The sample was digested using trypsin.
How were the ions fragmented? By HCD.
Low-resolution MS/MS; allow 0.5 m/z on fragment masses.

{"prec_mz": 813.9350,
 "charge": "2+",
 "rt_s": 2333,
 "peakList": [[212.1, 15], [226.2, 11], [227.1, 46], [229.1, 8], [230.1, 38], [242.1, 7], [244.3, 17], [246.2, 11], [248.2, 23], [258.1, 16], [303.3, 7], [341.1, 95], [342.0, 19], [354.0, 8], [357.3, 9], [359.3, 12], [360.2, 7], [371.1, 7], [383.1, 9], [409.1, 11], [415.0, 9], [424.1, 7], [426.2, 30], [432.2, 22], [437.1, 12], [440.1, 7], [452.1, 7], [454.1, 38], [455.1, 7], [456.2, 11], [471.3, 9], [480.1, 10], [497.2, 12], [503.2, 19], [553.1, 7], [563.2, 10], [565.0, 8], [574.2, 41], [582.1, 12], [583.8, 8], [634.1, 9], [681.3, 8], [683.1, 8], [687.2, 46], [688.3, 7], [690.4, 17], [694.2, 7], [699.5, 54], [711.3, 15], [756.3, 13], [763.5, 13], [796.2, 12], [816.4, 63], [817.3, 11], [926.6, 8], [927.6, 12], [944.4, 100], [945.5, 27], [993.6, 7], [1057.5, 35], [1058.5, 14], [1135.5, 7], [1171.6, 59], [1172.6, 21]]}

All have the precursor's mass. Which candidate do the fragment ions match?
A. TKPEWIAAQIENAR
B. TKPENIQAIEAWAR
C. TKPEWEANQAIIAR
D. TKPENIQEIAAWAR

The peptide is TKPENIQEIAAWAR (D).

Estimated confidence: 99%
Assigned peaks: b2-H2O at 212.1, y2-NH3 at 229.1, b2 at 230.1, y2 at 246.2, y3 at 432.2, b4 at 456.2, y4 at 503.2, b5-NH3 at 553.1, y5 at 574.2, y6 at 687.2, y6 isotope at 688.3, y12(2+) at 699.5, y13(2+) at 763.5, y7 at 816.4, y7 isotope at 817.3, y8 at 944.4, y8 isotope at 945.5, y9 at 1057.5, y9 isotope at 1058.5, y10 at 1171.6, y10 isotope at 1172.6